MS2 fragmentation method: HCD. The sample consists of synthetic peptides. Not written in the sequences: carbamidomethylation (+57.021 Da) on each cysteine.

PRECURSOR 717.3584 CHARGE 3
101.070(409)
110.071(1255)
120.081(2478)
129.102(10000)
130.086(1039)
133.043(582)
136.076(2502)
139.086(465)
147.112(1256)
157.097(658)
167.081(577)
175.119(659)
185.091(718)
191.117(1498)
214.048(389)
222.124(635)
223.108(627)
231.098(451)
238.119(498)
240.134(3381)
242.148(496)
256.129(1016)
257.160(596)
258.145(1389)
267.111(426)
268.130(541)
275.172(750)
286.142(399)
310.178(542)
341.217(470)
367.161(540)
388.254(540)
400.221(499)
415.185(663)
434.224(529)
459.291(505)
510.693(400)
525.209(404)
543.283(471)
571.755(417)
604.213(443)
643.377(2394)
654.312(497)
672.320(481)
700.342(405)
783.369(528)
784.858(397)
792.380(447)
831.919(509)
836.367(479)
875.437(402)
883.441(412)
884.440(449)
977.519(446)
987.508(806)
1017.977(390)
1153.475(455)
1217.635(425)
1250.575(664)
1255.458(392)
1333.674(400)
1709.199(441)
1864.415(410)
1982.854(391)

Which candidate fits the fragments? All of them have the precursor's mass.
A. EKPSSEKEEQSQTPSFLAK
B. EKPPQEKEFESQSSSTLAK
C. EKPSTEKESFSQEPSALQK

C fits best. Tally of matched b and y ions: 2 for A, 2 for B and 10 for C.

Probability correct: 0.99
Interpreted peaks:
129.102  y1-H2O
240.134  b2-H2O
120.081  immonium F
643.377  y6
258.145  b2
147.112  y1
130.086  y1-NH3
256.129  internal PSA
987.508  y9
275.172  y2
1250.575  b11
257.160  y2-H2O
268.130  internal PST-H2O
388.254  y3
459.291  y4
400.221  internal SALQ
238.119  internal PSA-H2O
654.312  b6-H2O
672.320  b6
543.283  b5
884.440  y8-NH3 iso1
883.441  y8-NH3
101.070  immonium Q
286.142  internal PST